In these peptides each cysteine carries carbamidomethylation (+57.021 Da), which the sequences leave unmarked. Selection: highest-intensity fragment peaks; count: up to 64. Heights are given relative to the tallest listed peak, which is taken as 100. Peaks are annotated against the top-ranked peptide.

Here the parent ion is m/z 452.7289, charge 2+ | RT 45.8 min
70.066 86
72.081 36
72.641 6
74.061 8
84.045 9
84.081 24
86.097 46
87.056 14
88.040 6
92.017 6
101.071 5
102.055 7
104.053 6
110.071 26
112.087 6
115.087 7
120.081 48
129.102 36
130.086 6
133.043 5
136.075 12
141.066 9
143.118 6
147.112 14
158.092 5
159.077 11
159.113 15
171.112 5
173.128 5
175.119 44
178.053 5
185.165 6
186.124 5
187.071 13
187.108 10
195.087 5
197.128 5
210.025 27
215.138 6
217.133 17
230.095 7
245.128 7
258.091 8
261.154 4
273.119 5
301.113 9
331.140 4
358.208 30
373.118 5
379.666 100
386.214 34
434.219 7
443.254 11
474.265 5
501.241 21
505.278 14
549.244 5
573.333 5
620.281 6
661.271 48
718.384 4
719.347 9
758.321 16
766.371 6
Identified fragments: 70.066 = immonium P, 72.081 = immonium V, 84.081 = immonium K-NH3, 87.056 = immonium N, 88.040 = immonium D, 120.081 = immonium F, 129.102 = y1-H2O, 130.086 = y1-NH3, 147.112 = y1, 159.077 = a2, 187.071 = b2, 261.154 = y2, 273.119 = a3, 301.113 = b3, 358.208 = y3, 505.278 = y4, 718.384 = y6
Candidate: ADNVFPNK (prob. 0.99)
Modified residues: none | Explained intensity: 37% | Bond coverage: 6 of 7 | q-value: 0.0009 | Observed mass: 903.443 Da | Order not shown by the fragments: A1-D2
Probable co-eluting peptide: FPCDGPGR (2+), giving 175.119 = y1, 245.128 = b2, 386.214 = y4, 501.241 = y5, 661.271 = y6, 758.321 = y7

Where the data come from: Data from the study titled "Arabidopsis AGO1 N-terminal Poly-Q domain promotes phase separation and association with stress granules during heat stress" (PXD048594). The analysed material came from Arabidopsis thaliana. Sample details: material: seedlings, GFP immunoprecipitate. Digestion: trypsin. Spectrometer: Q Exactive Plus.